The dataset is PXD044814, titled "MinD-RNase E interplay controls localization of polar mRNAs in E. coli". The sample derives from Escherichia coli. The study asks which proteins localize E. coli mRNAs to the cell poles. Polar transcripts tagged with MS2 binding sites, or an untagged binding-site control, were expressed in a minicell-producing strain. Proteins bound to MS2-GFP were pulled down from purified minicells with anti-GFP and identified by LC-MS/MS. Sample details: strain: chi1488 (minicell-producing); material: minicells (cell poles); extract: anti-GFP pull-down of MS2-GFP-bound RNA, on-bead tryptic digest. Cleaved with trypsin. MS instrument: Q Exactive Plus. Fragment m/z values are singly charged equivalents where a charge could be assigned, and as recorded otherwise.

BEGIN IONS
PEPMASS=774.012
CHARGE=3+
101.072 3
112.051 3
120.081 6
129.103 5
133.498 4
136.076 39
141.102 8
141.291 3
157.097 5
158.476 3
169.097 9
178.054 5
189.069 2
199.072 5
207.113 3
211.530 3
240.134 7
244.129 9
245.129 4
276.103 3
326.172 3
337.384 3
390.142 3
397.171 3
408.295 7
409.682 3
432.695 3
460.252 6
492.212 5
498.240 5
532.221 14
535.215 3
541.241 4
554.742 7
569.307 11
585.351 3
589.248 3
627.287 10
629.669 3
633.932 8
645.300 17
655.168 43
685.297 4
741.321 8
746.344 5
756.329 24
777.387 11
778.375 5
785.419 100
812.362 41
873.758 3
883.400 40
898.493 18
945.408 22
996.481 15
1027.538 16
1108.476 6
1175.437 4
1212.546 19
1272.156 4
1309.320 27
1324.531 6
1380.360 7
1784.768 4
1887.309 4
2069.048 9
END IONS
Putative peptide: M(ox)QQQLGDQYSELAANEGYMK [99%]
Modifications: oxidation on M1
Calculated monoisotopic mass: 2319.0147 Da
Cleavages seen: 11 of 19
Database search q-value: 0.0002
Protein match: Periplasmic chaperone PpiD (ppiD, P0ADY1)
Location: 66-85
Taxon: Escherichia coli
Observed mass: 2319.014 Da
Order not shown by the fragments: M1-Q2, G6-Q8, S10-E11, G17-K20
Peak identities: 812.362 y7, 883.400 y8, 136.076 immonium Y, 945.408 b8, 1212.546 y11, 645.300 b5, 996.481 y9, 532.221 b4, 627.287 y5, 741.321 y6, 554.742 y10-NH3++, 1324.531 b11, 1108.476 b9, 498.240 y4, 129.103 y1-H2O, 685.297 b6-NH3, 276.103 b2, 101.072 immonium Q